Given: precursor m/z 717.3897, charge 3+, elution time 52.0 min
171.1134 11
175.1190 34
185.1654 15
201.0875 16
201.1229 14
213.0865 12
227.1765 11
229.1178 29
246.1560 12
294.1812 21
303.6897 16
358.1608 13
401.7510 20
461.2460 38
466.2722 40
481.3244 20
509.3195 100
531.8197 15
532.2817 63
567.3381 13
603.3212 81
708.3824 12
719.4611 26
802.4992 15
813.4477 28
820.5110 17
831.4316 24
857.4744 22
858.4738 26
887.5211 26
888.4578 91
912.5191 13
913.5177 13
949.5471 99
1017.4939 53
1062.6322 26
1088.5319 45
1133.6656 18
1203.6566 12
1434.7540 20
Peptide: RGVPVPLTELAEGDLAASQAR (confident, 99%)
Formula: C92H156N28O31 | Calculated monoisotopic mass: 2149.1491 Da | Precursor error: -0.9 ppm | Bond coverage: 15 of 20 | Species: Frankia alni | Neutral mass: 2149.147 Da | Order taken from the database: R1-V5, S18-Q19
Explained peaks: y1 (175.1190), int. AE (201.0875), int. DL-CO (201.1229), int. DL (229.1178), y2 (246.1560), int. PVP (294.1812), b6²⁺ (303.6897), b8-H2O²⁺ (401.7510), y4 (461.2460), b9-H2O²⁺ (466.2722), a5 (481.3244), b5 (509.3195), b10²⁺ (531.8197), y5 (532.2817), b11²⁺ (567.3381), y6 (603.3212), b7 (719.4611), b8-H2O (802.4992), b8 (820.5110), y8 (831.4316), y9 (888.4578), b9 (949.5471), y10 (1017.4939), b10 (1062.6322), y11 (1088.5319), b11 (1133.6656), b14 (1434.7540)

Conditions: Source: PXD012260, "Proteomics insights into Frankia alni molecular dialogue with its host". The sample was sourced from Frankia alni ACN14a. Sample details: strain: ACN14a. Cleaved with trypsin. Source instrument: Q Exactive.